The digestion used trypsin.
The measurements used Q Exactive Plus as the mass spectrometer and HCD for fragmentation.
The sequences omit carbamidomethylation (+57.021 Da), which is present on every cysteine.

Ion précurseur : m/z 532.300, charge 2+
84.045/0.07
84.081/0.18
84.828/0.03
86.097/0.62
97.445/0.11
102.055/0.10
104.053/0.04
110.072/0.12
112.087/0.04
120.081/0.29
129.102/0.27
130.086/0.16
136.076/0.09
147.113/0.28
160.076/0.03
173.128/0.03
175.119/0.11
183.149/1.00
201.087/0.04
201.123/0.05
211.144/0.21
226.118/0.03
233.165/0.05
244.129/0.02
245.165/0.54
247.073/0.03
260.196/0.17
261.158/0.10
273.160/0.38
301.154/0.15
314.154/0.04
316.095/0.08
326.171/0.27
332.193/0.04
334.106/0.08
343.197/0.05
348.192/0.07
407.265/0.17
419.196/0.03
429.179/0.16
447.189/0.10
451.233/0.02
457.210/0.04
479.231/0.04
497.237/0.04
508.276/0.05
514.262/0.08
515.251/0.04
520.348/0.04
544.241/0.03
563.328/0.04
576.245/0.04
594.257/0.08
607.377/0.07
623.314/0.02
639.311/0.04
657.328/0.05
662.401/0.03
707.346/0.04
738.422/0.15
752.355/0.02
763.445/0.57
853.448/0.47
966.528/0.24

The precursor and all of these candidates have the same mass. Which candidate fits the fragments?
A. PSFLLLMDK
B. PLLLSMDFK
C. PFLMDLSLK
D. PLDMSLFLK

Chosen: D (PLDMSLFLK). In terms of matched b and y ions, the counts are 2 for A, 4 for B, 3 for C and 13 for D.

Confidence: 0.90
Fragment matches: 84.081 immonium K-NH3, 86.097 immonium L/I, 104.053 immonium M, 120.081 immonium F, 129.102 y1-H2O+, 130.086 y1-NH3+, 147.113 y1+, 173.128 int(SL-CO), 183.149 a2+, 201.123 int(SL), 211.144 b2+, 233.165 int(LF-CO), 247.073 int(DM), 260.196 y2+, 261.158 int(LF), 316.095 int(DMS-H2O), 326.171 b3+, 334.106 int(DMS), 348.192 int(SLF), 407.265 y3+, 447.189 int(LDMS), 457.210 b4+, 479.231 int(MSLF), 520.348 y4+, 544.241 b5+, 607.377 y5+, 639.311 b6-H2O+, 657.328 b6+, 738.422 y6+, 853.448 y7+, 966.528 y8+